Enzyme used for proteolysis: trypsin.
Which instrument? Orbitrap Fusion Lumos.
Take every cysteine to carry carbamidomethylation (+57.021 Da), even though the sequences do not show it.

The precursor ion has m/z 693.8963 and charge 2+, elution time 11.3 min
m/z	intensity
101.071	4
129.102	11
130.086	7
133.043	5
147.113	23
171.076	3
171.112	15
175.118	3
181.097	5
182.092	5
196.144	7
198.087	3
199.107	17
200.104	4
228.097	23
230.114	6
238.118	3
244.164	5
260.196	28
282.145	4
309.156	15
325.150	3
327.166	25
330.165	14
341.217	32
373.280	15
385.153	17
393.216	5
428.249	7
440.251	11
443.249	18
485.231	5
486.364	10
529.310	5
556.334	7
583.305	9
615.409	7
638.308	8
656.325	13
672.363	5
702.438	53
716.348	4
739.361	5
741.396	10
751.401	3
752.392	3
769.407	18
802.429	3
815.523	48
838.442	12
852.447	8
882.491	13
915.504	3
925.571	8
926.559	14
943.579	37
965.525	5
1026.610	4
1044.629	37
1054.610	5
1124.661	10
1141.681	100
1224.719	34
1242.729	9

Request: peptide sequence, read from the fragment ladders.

For the precursor at m/z 693.8963 in charge state 2+, the neutral mass is 1385.778 Da.

Reading the y ions from the C-terminus, with water plus a proton (19.018) as the start:
y1 147.113: +128.095 = K
y2 260.196: +113.083 = L/I
y3 373.280: +113.084 = L/I
y4 486.364: +113.084 = L/I
y5 615.409: +129.045 = E
y6 702.438: +87.029 = S
y7 815.523: +113.085 = L/I
y8 943.579: +128.056 = Q
y9 1044.629: +101.050 = T
y10 1141.681: +97.052 = P
y11 1242.729: +101.048 = T
MH+ - last y ion: 144.06 = maybe G + S; order not shown

Partial sequence: (144.06 Da)TPTQLSELLLK. Mass does not tell L from I, so L stands for either.

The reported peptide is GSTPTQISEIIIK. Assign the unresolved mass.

The gap of 144.06 is GS, calculated 144.053.
Whole peptide: calculated 1385.777 Da, measured 1385.778.

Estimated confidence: almost certain
Marked peaks:
| m/z | ion |
|---|---|
| 101.071 | imm. Q |
| 129.102 | y(1)-H2O |
| 130.086 | y(1)-NH3 |
| 147.113 | y(1) |
| 171.112 | int(TP-CO) |
| 181.097 | int(TP-H2O) |
| 199.107 | int(TP) |
| 228.097 | b(3)-H2O |
| 230.114 | int(TQ) |
| 260.196 | y(2) |
| 309.156 | int(PTQ-H2O) |
| 325.150 | b(4)-H2O |
| 327.166 | int(PTQ) |
| 330.165 | int(ISE) |
| 373.280 | y(3) |
| 440.251 | int(PTQI) |
| 443.249 | int(ISEI) |
| 486.364 | y(4) |
| 615.409 | y(5) |
| 656.325 | int(PTQISE) |
| 702.438 | y(6) |
| 815.523 | y(7) |
| 925.571 | y(8)-H2O |
| 926.559 | y(8)-NH3 |
| 943.579 | y(8) |
| 1026.610 | y(9)-H2O |
| 1044.629 | y(9) |
| 1124.661 | y(10)-NH3 |
| 1141.681 | y(10) |
| 1224.719 | y(11)-H2O |
| 1242.729 | y(11) |